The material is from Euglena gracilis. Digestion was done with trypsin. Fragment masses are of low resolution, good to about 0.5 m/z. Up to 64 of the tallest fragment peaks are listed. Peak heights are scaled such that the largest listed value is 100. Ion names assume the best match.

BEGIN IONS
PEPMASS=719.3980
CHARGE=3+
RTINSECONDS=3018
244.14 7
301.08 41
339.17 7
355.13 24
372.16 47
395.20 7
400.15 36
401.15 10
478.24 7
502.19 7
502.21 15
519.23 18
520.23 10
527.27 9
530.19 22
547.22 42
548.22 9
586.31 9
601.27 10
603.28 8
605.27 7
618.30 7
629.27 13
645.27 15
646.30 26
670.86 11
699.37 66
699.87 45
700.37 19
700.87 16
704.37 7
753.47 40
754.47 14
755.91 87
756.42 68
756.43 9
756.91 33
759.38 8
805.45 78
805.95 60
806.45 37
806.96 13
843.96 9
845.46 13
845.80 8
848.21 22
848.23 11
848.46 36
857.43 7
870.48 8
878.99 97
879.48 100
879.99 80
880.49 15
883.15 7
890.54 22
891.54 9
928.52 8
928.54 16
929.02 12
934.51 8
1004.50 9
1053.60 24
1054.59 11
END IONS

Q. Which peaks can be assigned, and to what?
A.
m/z 879.48: y16(2+)
m/z 755.91: y14(2+)
m/z 805.45: y15(2+)
m/z 699.37: y13(2+)
m/z 547.22: b5
m/z 301.08: b3
m/z 753.47: y7
m/z 400.15: b4
m/z 646.30: b6
m/z 1053.60: y9
m/z 890.54: y8
m/z 530.19: b5-17
m/z 519.23: a5
m/z 928.54: y17(2+)
m/z 754.47: y7+i
m/z 629.27: b6-17
m/z 1054.59: y9+i
m/z 670.86: y12(2+)
m/z 401.15: b4+i
m/z 891.54: y8+i
m/z 527.27: y9(2+)
m/z 548.22: b5+i
m/z 759.38: b7
m/z 857.43: b16(2+)
m/z 244.14: y2
m/z 339.17: y3-18

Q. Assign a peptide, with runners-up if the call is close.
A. ADNVFVIGSSIYHPLVSLPK, 99%

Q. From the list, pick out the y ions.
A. y2, y7, y8, y9, y12, y13, y14, y15, y16 and y17.

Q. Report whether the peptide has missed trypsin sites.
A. No, none.